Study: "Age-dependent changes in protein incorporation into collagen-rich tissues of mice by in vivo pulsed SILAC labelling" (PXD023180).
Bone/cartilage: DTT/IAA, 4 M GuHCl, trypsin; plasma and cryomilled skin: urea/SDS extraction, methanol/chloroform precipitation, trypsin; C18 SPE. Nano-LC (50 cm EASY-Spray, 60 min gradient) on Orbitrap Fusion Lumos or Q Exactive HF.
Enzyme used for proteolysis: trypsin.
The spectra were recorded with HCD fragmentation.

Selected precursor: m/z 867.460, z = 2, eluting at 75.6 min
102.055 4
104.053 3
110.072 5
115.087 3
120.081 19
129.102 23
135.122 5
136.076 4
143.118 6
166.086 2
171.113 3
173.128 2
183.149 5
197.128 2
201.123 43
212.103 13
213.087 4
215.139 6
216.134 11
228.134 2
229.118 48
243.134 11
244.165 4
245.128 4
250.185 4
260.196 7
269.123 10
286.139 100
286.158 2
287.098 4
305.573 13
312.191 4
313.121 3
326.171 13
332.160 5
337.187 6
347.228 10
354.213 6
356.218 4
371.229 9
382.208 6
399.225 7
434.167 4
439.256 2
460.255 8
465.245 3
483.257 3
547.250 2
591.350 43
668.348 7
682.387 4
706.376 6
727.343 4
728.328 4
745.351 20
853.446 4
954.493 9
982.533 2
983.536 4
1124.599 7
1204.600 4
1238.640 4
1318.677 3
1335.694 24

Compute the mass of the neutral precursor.
With 1.00728 as the proton mass, (m/z − 1.00728) × 2 = 1732.905 Da.

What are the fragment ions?
m/z 260.196: y2 +KL
m/z 347.228: y3 +S
m/z 591.350: y5 +PF
m/z 706.376: y6 +D
m/z 853.446: y7 +F
m/z 954.493: y8 +T
m/z 1124.599: y10 +GL
m/z 1238.640: y11 +N
m/z 1335.694: y12 +P
m/z 668.348: y12^2
m/z 229.118: b2 +DI
m/z 286.139: b3 +G
m/z 399.225: b4 +L
m/z 1318.677: y12-17
m/z 201.123: a2
m/z 371.229: a4
m/z 143.118: internal-IG-28
m/z 171.113: internal-IG
m/z 197.128: internal-LT-18
m/z 212.103: internal-PN
m/z 213.087: internal-DP
m/z 215.139: internal-LT
m/z 216.134: internal-SK
m/z 245.128: internal-PF
m/z 269.123: internal-PNG
m/z 332.160: internal-PFS
m/z 382.208: internal-GLPN
m/z 460.255: internal-PFSK
m/z 483.257: internal-PNGLT
m/z 120.081: imm F

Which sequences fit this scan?
1) DIGLPNGLTFDPFSKL	high

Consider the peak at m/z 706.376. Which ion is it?
For m/z 706.376, the assignment is y6: the last 6 residues (DPFSKL), charge 1+.

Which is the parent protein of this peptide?
Nidogen-2 (Nid2, O88322), residues 1300 to 1315 (other genes whose proteins hold it: 1).

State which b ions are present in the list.
b2, b3 and b4.

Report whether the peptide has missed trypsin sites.
1 (after K15).